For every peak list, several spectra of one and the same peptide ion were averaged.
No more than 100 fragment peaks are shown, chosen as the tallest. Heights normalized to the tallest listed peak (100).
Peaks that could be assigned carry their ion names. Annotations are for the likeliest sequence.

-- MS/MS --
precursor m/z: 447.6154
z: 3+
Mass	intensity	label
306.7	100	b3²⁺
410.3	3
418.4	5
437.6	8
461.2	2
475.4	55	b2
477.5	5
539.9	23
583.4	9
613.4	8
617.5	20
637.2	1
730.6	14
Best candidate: (itraq8)-GIHIINLTR - fairly high, 90%
PTMs: an iTRAQ 8-plex tag on the N-terminus; Elemental formula: C53[13C]7H105N18[15N]O15; Theoretical neutral mass: 1339.8243 Da; Bond coverage: 2 of 8; Taxon: Arabidopsis thaliana; Stretches of unproven order: G1-I2, I4-R9

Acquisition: The sample under study is from Arabidopsis thaliana. Fragmentation used: CID. Fragments were measured at unit resolution, so match them within 0.5 m/z.